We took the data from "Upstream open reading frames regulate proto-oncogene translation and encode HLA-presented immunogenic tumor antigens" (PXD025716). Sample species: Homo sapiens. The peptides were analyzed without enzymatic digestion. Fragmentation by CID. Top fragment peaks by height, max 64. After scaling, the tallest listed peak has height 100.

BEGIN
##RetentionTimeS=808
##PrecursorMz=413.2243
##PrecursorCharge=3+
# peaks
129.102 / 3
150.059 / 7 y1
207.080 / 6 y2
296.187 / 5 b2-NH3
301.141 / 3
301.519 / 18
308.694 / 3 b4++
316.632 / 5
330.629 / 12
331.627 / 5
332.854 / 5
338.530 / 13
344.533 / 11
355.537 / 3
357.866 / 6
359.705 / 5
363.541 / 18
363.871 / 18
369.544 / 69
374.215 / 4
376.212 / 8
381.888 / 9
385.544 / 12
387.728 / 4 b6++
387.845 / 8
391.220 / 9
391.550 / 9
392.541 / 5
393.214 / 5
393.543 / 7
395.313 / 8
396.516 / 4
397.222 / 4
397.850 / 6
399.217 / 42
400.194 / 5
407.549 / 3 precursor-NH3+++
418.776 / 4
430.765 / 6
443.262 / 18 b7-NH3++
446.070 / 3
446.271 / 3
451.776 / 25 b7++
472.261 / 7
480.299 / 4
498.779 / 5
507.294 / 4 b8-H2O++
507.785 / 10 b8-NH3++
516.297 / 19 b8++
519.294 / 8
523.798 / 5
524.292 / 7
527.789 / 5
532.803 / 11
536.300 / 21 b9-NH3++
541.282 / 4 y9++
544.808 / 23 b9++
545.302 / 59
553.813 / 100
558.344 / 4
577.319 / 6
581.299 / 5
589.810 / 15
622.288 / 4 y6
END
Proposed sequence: RRFRASKEGM [0.99]
Modifications: none; Monoisotopic mass: 1236.6510 Da; Precursor mass error: +0.1 ppm; Bonds covered: 6 of 9; Organism: Homo sapiens; Precursor neutral mass: 1236.651 Da; Order taken from the database: R2-R4, A5-S6